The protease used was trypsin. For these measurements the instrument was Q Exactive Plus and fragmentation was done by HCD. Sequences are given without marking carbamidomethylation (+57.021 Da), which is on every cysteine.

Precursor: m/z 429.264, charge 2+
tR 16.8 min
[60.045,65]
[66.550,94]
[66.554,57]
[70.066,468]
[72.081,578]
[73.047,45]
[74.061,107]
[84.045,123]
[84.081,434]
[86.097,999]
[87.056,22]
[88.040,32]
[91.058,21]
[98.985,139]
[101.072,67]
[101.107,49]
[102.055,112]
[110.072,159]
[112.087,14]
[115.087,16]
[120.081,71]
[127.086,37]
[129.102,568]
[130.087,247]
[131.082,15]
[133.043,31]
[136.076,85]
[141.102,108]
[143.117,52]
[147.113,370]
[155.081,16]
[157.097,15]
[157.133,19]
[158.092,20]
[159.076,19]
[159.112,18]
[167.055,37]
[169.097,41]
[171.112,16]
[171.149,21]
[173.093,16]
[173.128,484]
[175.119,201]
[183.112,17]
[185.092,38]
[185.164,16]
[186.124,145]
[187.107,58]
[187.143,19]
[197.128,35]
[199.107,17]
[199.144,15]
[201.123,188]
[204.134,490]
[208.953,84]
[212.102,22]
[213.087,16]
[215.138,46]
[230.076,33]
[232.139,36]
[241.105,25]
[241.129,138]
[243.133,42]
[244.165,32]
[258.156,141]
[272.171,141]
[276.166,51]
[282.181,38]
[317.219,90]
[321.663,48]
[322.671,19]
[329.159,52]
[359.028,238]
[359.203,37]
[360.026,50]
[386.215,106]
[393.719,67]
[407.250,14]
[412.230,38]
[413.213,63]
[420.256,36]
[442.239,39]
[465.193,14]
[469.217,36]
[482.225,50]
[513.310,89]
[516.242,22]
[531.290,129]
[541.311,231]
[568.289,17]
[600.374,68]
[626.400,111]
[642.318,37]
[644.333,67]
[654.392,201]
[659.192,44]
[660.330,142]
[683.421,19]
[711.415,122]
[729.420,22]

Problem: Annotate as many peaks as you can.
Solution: {"y1+ +K": 147.113, "y2+ +G": 204.134, "y3+ +L": 317.219, "y6+ +PSV": 600.374, "b2+ +TR": 258.156, "b4+ +PS": 442.239, "b5+ +V": 541.311, "b6+ +L": 654.392, "b7+ +G": 711.415, "y1-H2O+": 129.102, "y1-NH3+": 130.087, "y2-H2O+": 186.124, "y2-NH3+": 187.107, "b2-NH3+": 241.129, "a1+": 74.061, "a6+": 626.400, "a7+": 683.421, "prec-H2O++": 420.256, "int LG-CO": 143.117, "int PS-CO": 157.097, "int LG": 171.112, "int PS": 185.092, "S immonium": 60.045, "P immonium": 70.066, "V immonium": 72.081, "K-NH3 immonium": 84.081, "L/I immonium": 86.097, "K immonium": 101.107, "R-NH3 immonium": 112.087}

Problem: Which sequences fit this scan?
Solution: TRPSVLGK - 0.95

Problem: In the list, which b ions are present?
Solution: b2, b4, b5, b6 and b7.

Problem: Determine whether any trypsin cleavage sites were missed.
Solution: None were missed.

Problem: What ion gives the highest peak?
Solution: The peak at m/z 86.097 belongs to L/I immonium, i.e. the immonium ion of leucine or isoleucine.

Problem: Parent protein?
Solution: Heat shock protein 90 (GL50803_0098054, A0A644F9H9, Giardia intestinalis), residues 51 to 58.